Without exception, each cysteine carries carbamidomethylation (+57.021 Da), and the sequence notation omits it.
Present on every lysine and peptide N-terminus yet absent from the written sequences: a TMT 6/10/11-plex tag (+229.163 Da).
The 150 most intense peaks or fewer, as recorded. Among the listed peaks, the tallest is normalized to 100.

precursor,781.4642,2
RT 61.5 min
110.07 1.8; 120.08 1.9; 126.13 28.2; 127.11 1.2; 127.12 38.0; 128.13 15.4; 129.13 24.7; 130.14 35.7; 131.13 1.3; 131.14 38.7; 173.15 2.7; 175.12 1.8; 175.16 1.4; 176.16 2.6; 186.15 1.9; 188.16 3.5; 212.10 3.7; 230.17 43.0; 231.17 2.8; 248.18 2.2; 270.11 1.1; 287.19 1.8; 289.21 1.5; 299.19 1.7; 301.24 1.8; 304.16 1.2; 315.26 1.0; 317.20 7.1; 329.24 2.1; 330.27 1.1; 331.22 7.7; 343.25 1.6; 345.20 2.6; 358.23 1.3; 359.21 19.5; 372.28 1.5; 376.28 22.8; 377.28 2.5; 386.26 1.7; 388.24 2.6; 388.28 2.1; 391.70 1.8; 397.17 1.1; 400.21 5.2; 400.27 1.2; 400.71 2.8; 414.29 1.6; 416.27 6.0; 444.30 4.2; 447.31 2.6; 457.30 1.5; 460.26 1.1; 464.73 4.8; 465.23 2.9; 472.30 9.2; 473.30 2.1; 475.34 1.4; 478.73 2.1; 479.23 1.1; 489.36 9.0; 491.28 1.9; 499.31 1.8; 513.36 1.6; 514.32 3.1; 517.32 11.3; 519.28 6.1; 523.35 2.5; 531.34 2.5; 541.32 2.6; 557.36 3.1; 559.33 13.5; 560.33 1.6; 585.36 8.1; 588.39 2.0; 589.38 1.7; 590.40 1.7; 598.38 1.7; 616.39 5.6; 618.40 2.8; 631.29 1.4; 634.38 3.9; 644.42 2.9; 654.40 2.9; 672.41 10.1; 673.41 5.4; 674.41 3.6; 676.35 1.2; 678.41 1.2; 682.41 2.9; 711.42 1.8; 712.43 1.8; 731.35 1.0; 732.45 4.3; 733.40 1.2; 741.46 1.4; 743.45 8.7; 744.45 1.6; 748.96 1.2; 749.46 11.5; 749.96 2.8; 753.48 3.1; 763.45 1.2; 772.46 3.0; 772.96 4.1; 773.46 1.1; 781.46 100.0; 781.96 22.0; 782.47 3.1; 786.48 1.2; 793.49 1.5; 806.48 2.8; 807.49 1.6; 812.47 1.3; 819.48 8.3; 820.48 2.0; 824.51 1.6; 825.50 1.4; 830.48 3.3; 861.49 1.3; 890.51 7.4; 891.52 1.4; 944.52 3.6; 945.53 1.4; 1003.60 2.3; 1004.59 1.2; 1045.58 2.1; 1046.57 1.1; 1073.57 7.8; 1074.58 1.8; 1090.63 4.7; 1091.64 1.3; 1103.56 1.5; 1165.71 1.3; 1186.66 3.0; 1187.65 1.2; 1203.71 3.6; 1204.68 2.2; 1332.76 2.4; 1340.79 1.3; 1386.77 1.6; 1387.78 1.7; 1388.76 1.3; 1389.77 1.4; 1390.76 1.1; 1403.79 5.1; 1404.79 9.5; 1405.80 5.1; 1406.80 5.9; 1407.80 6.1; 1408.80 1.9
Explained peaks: 376.28 -> y1 +K, 489.36 -> y2 +L, 618.40 -> y3 +E, 732.45 -> y4 +N, 819.48 -> y5 +S, 890.51 -> y6 +A, 1003.60 -> y7 +L, 1090.63 -> y8 +S, 1203.71 -> y9 +L, 359.21 -> b1 +E, 472.30 -> b2 +L, 559.33 -> b3 +S, 672.41 -> b4 +L, 743.45 -> b5 +A, 830.48 -> b6 +S, 944.52 -> b7 +N, 1073.57 -> b8 +E, 1186.66 -> b9 +L, 541.32 -> b3-H2O, 654.40 -> b4-H2O, 812.47 -> b6-H2O, 331.22 -> a1, 444.30 -> a2, 531.34 -> a3, 644.42 -> a4, 1045.58 -> a8, 772.46 -> prec-H2O 2+, 772.96 -> prec-NH3 2+, 781.46 -> prec 2+, 230.17 -> cleaved tag, 126.13 -> reporter ion, 127.12 -> reporter ion, 128.13 -> reporter ion, 129.13 -> reporter ion, 130.14 -> reporter ion, 131.14 -> reporter ion, 231.17 -> cleaved tag isotope, 377.28 -> y1 isotope, 473.30 -> b2 isotope, 560.33 -> b3 isotope, 744.45 -> b5 isotope, 773.46 -> prec-NH3 2+ isotope, 781.96 -> prec 2+ isotope, 820.48 -> y5 isotope, 891.52 -> y6 isotope, 945.53 -> b7 isotope, 1074.58 -> b8 isotope, 1091.64 -> y8 isotope
Best candidate: ELSLASNELK (99%)
Elemental formula: C63[13C]8H122N14[15N]2O22 | Monoisotopic mass: 1560.9129 Da | Precursor mass error: +0.6 ppm | Share of listed intensity explained: 67% | Backbone bonds with an ion: 9 of 9 | Protein: Ribonuclease inhibitor (Rnh1, Q91VI7) | Organism: Mus musculus

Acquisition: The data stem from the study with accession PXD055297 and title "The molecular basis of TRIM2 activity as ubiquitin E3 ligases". Species listed for the study: Homo sapiens and Mus musculus. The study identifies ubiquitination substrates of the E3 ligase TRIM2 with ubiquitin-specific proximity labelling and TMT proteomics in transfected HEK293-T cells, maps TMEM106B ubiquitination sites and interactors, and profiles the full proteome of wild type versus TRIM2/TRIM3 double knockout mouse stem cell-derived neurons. Sample details: method: TMT isobaric labelling, high pH reversed-phase fractionation, nanoLC-MS/MS DDA; fraction: fraction 11. The digest was prepared with trypsin. Tandem mass spectra were obtained by HCD.